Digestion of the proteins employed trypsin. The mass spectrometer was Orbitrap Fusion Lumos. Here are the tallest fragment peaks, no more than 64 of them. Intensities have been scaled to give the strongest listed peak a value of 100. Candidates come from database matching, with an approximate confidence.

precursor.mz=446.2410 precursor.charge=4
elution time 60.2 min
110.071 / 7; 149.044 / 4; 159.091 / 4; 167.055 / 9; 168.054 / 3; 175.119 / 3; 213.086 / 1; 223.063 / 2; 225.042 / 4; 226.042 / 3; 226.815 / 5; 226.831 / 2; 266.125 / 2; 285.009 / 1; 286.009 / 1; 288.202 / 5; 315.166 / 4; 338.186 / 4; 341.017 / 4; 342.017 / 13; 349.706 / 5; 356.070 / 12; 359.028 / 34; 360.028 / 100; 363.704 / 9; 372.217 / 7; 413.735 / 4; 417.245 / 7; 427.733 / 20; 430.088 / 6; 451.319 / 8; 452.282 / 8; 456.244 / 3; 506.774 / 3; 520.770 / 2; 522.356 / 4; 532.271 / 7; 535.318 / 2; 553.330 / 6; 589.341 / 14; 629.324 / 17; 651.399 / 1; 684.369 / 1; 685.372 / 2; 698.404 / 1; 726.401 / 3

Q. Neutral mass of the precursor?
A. 1780.935 Da, the result of (m/z minus 1.00728) times 4.

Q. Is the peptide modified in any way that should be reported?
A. Yes, as follows: a TMTpro tag on the N-terminus.

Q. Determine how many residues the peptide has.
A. Length: 11 residues.

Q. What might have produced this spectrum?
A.
1) [+304.2071]-FHHQWLPDELR [99%]

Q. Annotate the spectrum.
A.
110.071,immonium H
159.091,immonium W
175.119,y1+
288.202,y2+
315.166,y5++
363.704,b3++
417.245,y3+
427.733,b4++
452.282,b1+
520.770,b5++
532.271,y4+
589.341,b2+
629.324,y5+
698.404,a3+
726.401,b3+

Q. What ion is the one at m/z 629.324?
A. That peak, m/z 629.324, is y5+: the last 5 residues (PDELR), charge 1+.

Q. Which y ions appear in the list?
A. y1, y2, y3, y4 and y5.

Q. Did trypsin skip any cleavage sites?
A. Missed sites: 0.

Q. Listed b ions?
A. b1, b2, b3, b4 and b5.